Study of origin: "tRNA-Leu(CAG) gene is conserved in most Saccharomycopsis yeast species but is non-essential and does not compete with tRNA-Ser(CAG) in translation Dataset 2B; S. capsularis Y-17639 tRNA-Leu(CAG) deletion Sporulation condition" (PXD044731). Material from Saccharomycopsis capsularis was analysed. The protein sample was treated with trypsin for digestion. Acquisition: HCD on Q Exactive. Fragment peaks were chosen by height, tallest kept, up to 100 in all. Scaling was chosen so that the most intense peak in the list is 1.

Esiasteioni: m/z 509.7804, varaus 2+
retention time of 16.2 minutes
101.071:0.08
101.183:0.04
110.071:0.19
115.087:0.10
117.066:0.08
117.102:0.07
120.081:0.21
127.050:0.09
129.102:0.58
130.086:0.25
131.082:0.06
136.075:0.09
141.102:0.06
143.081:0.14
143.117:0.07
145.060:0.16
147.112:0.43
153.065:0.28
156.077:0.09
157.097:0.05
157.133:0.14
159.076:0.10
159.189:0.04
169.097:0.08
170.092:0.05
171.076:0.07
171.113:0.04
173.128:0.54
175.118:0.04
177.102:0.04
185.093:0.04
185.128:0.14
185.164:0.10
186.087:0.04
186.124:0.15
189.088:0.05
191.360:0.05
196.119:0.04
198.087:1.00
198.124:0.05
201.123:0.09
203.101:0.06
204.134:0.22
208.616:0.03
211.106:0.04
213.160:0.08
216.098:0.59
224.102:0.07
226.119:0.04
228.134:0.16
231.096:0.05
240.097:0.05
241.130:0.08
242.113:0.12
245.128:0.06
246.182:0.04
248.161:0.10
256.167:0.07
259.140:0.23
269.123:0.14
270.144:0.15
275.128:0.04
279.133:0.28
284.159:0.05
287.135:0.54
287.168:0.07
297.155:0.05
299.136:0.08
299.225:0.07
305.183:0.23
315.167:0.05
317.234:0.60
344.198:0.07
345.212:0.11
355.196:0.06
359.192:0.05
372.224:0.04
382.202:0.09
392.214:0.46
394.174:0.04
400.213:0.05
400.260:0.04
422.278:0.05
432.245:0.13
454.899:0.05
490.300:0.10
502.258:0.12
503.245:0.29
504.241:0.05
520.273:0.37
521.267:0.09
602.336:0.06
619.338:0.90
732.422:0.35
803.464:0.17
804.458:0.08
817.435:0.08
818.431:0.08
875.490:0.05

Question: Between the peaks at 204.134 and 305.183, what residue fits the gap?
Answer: The gap comes to 101.049. The residue that fits is threonine (T), residue mass 101.048.

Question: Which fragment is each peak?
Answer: 147.11 (y1), 204.13 (y2), 305.18 (y3), 392.21 (y4), 520.27 (y5), 619.34 (y6), 732.42 (y7), 803.46 (y8), 145.06 (b2), 216.10 (b3), 287.14 (b4), 400.21 (b5), 129.10 (y1-H2O), 130.09 (y1-NH3), 186.12 (y2-H2O), 287.17 (y3-H2O), 502.26 (y5-H2O), 503.25 (y5-NH3), 127.05 (b2-H2O), 198.09 (b3-H2O), 269.12 (b4-H2O), 382.20 (b5-H2O), 117.07 (a2), 259.14 (a4), 372.22 (a5), 115.09 (int AA-CO), 131.08 (int SA-CO), 143.08 (int AA), 157.13 (int AI-CO), 159.08 (int SA), 171.08 (int ST-H2O), 185.13 (int AI), 185.16 (int IV-CO), 189.09 (int ST), 213.16 (int IV), 228.13 (int VQ), 256.17 (int AAI), 297.16 (int VQS-H2O), 315.17 (int VQS), 101.07 (imm. Q)

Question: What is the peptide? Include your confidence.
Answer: GSAAIVQSTGK
Match confidence: 99%

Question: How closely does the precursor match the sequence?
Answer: +0.8 ppm, based on a calculated m/z of 509.7800.

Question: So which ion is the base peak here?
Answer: The signal at m/z 198.087 corresponds to b3-H2O, namely the first 3 residues (GSA), charge 1+ after loss of water.